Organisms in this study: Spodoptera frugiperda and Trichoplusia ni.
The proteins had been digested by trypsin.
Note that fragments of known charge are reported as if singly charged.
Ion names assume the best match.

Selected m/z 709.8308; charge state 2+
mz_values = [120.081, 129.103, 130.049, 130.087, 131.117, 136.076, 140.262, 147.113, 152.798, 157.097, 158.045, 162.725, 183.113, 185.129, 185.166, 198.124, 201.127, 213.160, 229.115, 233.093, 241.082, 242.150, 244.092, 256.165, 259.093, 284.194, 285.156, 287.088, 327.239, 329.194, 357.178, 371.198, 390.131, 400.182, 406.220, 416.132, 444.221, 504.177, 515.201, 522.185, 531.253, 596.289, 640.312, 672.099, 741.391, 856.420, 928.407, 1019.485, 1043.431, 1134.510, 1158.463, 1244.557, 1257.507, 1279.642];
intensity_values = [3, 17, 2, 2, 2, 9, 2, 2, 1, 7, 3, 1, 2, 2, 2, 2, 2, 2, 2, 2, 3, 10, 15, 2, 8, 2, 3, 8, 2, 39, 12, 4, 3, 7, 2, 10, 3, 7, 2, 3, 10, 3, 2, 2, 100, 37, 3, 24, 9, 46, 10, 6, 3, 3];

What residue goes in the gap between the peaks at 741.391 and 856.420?
The gap amounts to 115.029; the matching residue is aspartate (D) at residue mass 115.027.

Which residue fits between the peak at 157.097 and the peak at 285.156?
Taking the difference yields 128.059, in agreement with glutamine (Q), residue mass 128.059.

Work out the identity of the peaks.
y3 +GPR	329.194
y4 +D	444.221
y5 +S	531.253
y7 +PI	741.391
y7^2+	371.198
y8 +D	856.420
y9 +Y	1019.485
y10 +D	1134.510
b1 +(+43.01)-I	157.097
b2 +Q	285.156
b3 +D	400.182
b11	1244.557
a1	129.103
internal QD	244.092
internal QDYD	522.185
immonium Y	136.076

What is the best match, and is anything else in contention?
(+43.01)-IQDYDPISDGPR
Probability correct: 0.90